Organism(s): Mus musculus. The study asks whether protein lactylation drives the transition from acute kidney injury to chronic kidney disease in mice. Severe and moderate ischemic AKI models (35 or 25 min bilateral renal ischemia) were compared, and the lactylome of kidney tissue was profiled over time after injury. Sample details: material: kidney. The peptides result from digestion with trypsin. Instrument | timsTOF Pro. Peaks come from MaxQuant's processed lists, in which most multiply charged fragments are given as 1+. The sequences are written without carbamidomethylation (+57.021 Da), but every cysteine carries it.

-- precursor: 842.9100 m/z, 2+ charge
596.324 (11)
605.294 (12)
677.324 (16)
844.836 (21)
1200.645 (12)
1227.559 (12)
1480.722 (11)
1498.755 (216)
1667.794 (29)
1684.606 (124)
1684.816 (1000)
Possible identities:
* ADPSDYNK[hydroxyisobutyryl]IHPVDK, 40%
Observed mass: 1683.805 Da
Assignments: b10 at 1227.559, y12-18 at 1480.722, y12 at 1498.755, p at 1684.816